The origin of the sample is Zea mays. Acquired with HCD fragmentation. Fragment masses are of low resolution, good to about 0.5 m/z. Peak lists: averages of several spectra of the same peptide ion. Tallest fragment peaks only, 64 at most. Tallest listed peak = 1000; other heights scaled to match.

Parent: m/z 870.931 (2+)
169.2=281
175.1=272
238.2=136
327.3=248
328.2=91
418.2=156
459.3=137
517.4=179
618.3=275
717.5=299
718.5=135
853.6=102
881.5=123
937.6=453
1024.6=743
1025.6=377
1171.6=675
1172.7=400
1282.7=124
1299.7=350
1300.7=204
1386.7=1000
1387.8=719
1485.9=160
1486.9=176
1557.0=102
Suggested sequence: SPAVSQFSGYVTVNER [99%]
Residues whose order the peaks leave open: S1-P2, G9-V11, N14-E15
Peak labels:
169.2=281 = unassigned
175.1=272 = y1
238.2=136 = b3-H2O
327.3=248 = a4
328.2=91 = unassigned
418.2=156 = y3
459.3=137 = unassigned
517.4=179 = y4
618.3=275 = y5
717.5=299 = y6 or b7
718.5=135 = unassigned
853.6=102 = unassigned
881.5=123 = unassigned
937.6=453 = y8
1024.6=743 = y9
1025.6=377 = y9 isotope
1171.6=675 = y10
1172.7=400 = y10 isotope
1282.7=124 = y11-NH3
1299.7=350 = y11
1300.7=204 = y11 isotope
1386.7=1000 = y12
1387.8=719 = y12 isotope
1485.9=160 = y13
1486.9=176 = y13 isotope
1557.0=102 = y14